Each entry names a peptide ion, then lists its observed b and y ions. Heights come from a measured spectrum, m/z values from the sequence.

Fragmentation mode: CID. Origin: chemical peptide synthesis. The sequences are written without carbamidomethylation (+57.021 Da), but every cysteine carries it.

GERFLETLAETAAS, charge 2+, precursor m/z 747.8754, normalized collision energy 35
<peaks>
MZ 248.124 INT 1 <y3>;
MZ 343.172 INT 2 <b3>;
MZ 349.172 INT 4 <y4>;
MZ 417.211 INT 1 <b7(2+)>;
MZ 478.214 INT 5 <y5>;
MZ 490.241 INT 1 <b4>;
MZ 509.272 INT 2 <b9(2+)>;
MZ 549.251 INT 8 <y6>;
MZ 573.793 INT 4 <b10(2+)>;
MZ 603.325 INT 14 <b5>;
MZ 624.317 INT 28 <b11(2+)>;
MZ 654.843 INT 1 <y12(2+)>;
MZ 659.836 INT 61 <b12(2+)>;
MZ 662.336 INT 5 <y7>;
MZ 695.354 INT 100 <b13(2+)>;
MZ 719.365 INT 45 <y13(2+)>;
MZ 732.367 INT 10 <b6>;
MZ 763.383 INT 3 <y8>;
MZ 833.415 INT 6 <b7>;
MZ 892.426 INT 3 <y9>;
MZ 946.499 INT 22 <b8>;
MZ 1005.510 INT 1 <y10>;
MZ 1017.536 INT 21 <b9>;
MZ 1146.579 INT 23 <b10>;
MZ 1152.578 INT 1 <y11>;
MZ 1247.627 INT 10 <b11>;
MZ 1318.664 INT 6 <b12>;
MZ 1389.701 INT 1 <b13>
</peaks>

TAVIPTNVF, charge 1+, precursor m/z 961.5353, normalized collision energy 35
<peaks>
MZ 272.160 INT 1 <b3>;
MZ 379.198 INT 1 <y3>;
MZ 385.245 INT 1 <b4>;
MZ 480.245 INT 1 <y4>;
MZ 482.297 INT 1 <b5>;
MZ 577.298 INT 100 <y5>;
MZ 583.345 INT 1 <b6>;
MZ 690.382 INT 20 <y6>;
MZ 697.388 INT 6 <b7>;
MZ 789.451 INT 4 <y7>;
MZ 796.456 INT 49 <b8>;
MZ 860.488 INT 1 <y8>
</peaks>

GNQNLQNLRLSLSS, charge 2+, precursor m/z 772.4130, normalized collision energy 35
<peaks>
MZ 300.130 INT 1 <b3>;
MZ 306.166 INT 4 <y3>;
MZ 388.237 INT 1 <y7(2+)>;
MZ 393.198 INT 3 <y4>;
MZ 414.173 INT 3 <b4>;
MZ 506.282 INT 10 <y5>;
MZ 509.288 INT 1 <y9(2+)>;
MZ 519.776 INT 1 <b9(2+)>;
MZ 527.257 INT 10 <b5>;
MZ 565.830 INT 1 <y10(2+)>;
MZ 576.318 INT 5 <b10(2+)>;
MZ 619.834 INT 21 <b11(2+)>;
MZ 655.316 INT 10 <b6>;
MZ 662.383 INT 56 <y6>;
MZ 676.376 INT 100 <b12(2+)>;
MZ 686.881 INT 11 <y12(2+)>;
MZ 719.892 INT 86 <b13(2+)>;
MZ 743.902 INT 1 <y13(2+)>;
MZ 769.359 INT 1 <b7>;
MZ 775.467 INT 1 <y7>;
MZ 882.443 INT 12 <b8>;
MZ 889.510 INT 27 <y8>;
MZ 1017.569 INT 26 <y9>;
MZ 1038.544 INT 31 <b9>;
MZ 1130.653 INT 8 <y10>;
MZ 1151.628 INT 22 <b10>;
MZ 1238.660 INT 20 <b11>;
MZ 1244.696 INT 9 <y11>;
MZ 1351.744 INT 4 <b12>;
MZ 1372.754 INT 1 <y12>;
MZ 1438.776 INT 1 <b13>
</peaks>

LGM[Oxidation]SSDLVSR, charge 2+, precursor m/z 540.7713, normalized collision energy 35
<peaks>
MZ 171.113 INT 3 <b2>;
MZ 175.119 INT 9 <y1>;
MZ 262.151 INT 39 <y2>;
MZ 295.169 INT 3 <y5(2+)>;
MZ 318.148 INT 13 <b3>;
MZ 338.685 INT 2 <y6(2+)>;
MZ 361.219 INT 30 <y3>;
MZ 382.201 INT 1 <y7(2+)>;
MZ 405.180 INT 10 <b4>;
MZ 455.719 INT 80 <y8(2+)>;
MZ 474.303 INT 30 <y4>;
MZ 484.229 INT 29 <y9(2+)>;
MZ 492.212 INT 11 <b5>;
MZ 589.330 INT 38 <y5>;
MZ 607.239 INT 12 <b6>;
MZ 676.362 INT 43 <y6>;
MZ 720.323 INT 11 <b7>;
MZ 763.394 INT 100 <y7>;
MZ 819.392 INT 21 <b8>;
MZ 906.424 INT 4 <b9>;
MZ 910.430 INT 10 <y8>;
MZ 967.451 INT 18 <y9>
</peaks>

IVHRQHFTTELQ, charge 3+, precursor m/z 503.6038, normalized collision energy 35
<peaks>
MZ 147.076 INT 12 <y1>;
MZ 175.613 INT 1 <b3(2+)>;
MZ 213.160 INT 1 <b2>;
MZ 260.160 INT 10 <y2>;
MZ 350.219 INT 1 <b3>;
MZ 386.222 INT 1 <b6(2+)>;
MZ 389.203 INT 1 <y3>;
MZ 438.217 INT 1 <y7(2+)>;
MZ 459.756 INT 2 <b7(2+)>;
MZ 490.251 INT 1 <y4>;
MZ 506.320 INT 1 <b4>;
MZ 560.804 INT 2 <b9(2+)>;
MZ 591.298 INT 1 <y5>;
MZ 648.826 INT 2 <y10(2+)>;
MZ 681.867 INT 100 <b11(2+)>;
MZ 698.360 INT 1 <y11(2+)>;
MZ 738.367 INT 1 <y6>;
MZ 771.437 INT 1 <b6>;
MZ 875.426 INT 1 <y7>;
MZ 918.506 INT 1 <b7>;
MZ 1003.484 INT 1 <y8>;
MZ 1019.553 INT 1 <b8>;
MZ 1120.601 INT 1 <b9>;
MZ 1249.644 INT 1 <b10>
</peaks>

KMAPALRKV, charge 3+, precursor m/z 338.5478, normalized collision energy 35
<peaks>
MZ 118.086 INT 2 <y1>;
MZ 201.645 INT 1 <y3(2+)>;
MZ 246.181 INT 1 <y2>;
MZ 250.138 INT 1 <b5(2+)>;
MZ 258.187 INT 1 <y4(2+)>;
MZ 260.143 INT 1 <b2>;
MZ 293.705 INT 1 <y5(2+)>;
MZ 306.681 INT 1 <b6(2+)>;
MZ 331.180 INT 1 <b3>;
MZ 342.232 INT 14 <y6(2+)>;
MZ 377.750 INT 26 <y7(2+)>;
MZ 384.731 INT 1 <b7(2+)>;
MZ 402.282 INT 3 <y3>;
MZ 428.233 INT 2 <b4>;
MZ 443.271 INT 100 <y8(2+)>;
MZ 448.779 INT 5 <b8(2+)>;
MZ 499.270 INT 2 <b5>;
MZ 515.366 INT 5 <y4>;
MZ 586.404 INT 3 <y5>;
MZ 612.354 INT 1 <b6>;
MZ 683.456 INT 5 <y6>;
MZ 754.493 INT 1 <y7>;
MZ 768.455 INT 1 <b7>
</peaks>

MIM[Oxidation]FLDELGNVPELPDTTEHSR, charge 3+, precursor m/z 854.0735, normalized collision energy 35
<peaks>
MZ 245.132 INT 1 <b2>;
MZ 262.151 INT 1 <y2>;
MZ 315.154 INT 1 <y5(2+)>;
MZ 365.678 INT 2 <y6(2+)>;
MZ 392.167 INT 11 <b3>;
MZ 399.210 INT 3 <y3>;
MZ 423.191 INT 1 <y7(2+)>;
MZ 471.717 INT 16 <y8(2+)>;
MZ 528.253 INT 16 <y4>;
MZ 528.259 INT 16 <y9(2+)>;
MZ 539.236 INT 12 <b4>;
MZ 592.781 INT 3 <y10(2+)>;
MZ 629.300 INT 4 <y5>;
MZ 641.307 INT 80 <y11(2+)>;
MZ 652.320 INT 14 <b5>;
MZ 690.841 INT 9 <y12(2+)>;
MZ 730.348 INT 8 <y6>;
MZ 747.863 INT 18 <y13(2+)>;
MZ 767.347 INT 14 <b6>;
MZ 776.374 INT 94 <y14(2+)>;
MZ 832.916 INT 32 <y15(2+)>;
MZ 845.375 INT 13 <y7>;
MZ 896.389 INT 12 <b7>;
MZ 897.437 INT 31 <y16(2+)>;
MZ 942.428 INT 42 <y8>;
MZ 954.950 INT 100 <y17(2+)>;
MZ 1009.473 INT 23 <b8>;
MZ 1011.492 INT 40 <y18(2+)>;
MZ 1055.512 INT 5 <y9>;
MZ 1066.495 INT 23 <b9>;
MZ 1085.027 INT 81 <y19(2+)>;
MZ 1150.035 INT 7 <b20(2+)>;
MZ 1158.544 INT 72 <y20(2+)>;
MZ 1180.538 INT 7 <b10>;
MZ 1184.554 INT 3 <y10>;
MZ 1215.086 INT 7 <y21(2+)>;
MZ 1279.606 INT 39 <b11>;
MZ 1281.607 INT 47 <y11>;
MZ 1376.659 INT 1 <b12>;
MZ 1380.675 INT 1 <y12>;
MZ 1494.718 INT 1 <y13>;
MZ 1505.701 INT 1 <b13>;
MZ 1551.740 INT 1 <y14>;
MZ 1618.786 INT 2 <b14>;
MZ 1793.866 INT 1 <y16>;
MZ 1908.893 INT 1 <y17>
</peaks>

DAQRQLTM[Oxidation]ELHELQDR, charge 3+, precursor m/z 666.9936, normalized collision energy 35
<peaks>
MZ 236.119 INT 1 <b4(2+)>;
MZ 266.148 INT 1 <y4(2+)>;
MZ 290.146 INT 5 <y2>;
MZ 300.148 INT 1 <b5(2+)>;
MZ 315.130 INT 2 <b3>;
MZ 356.690 INT 3 <b6(2+)>;
MZ 399.199 INT 49 <y6(2+)>;
MZ 407.214 INT 15 <b7(2+)>;
MZ 418.204 INT 13 <y3>;
MZ 455.741 INT 23 <y7(2+)>;
MZ 471.231 INT 9 <b4>;
MZ 480.732 INT 9 <b8(2+)>;
MZ 520.262 INT 8 <y8(2+)>;
MZ 531.289 INT 60 <y4>;
MZ 545.253 INT 31 <b9(2+)>;
MZ 593.780 INT 17 <y9(2+)>;
MZ 599.290 INT 12 <b5>;
MZ 601.795 INT 20 <b10(2+)>;
MZ 644.304 INT 18 <y10(2+)>;
MZ 660.331 INT 53 <y5>;
MZ 670.325 INT 4 <b11(2+)>;
MZ 700.846 INT 4 <y11(2+)>;
MZ 712.374 INT 23 <b6>;
MZ 734.846 INT 39 <b12(2+)>;
MZ 791.388 INT 12 <b13(2+)>;
MZ 797.390 INT 100 <y6>;
MZ 813.421 INT 19 <b7>;
MZ 842.925 INT 6 <y13(2+)>;
MZ 855.417 INT 21 <b14(2+)>;
MZ 910.474 INT 13 <y7>;
MZ 912.931 INT 91 <b15(2+)>;
MZ 960.457 INT 6 <b8>;
MZ 1039.517 INT 9 <y8>;
MZ 1089.499 INT 35 <b9>;
MZ 1186.552 INT 5 <y9>;
MZ 1202.583 INT 35 <b10>;
MZ 1287.600 INT 1 <y10>;
MZ 1339.642 INT 1 <b11>;
MZ 1400.684 INT 1 <y11>
</peaks>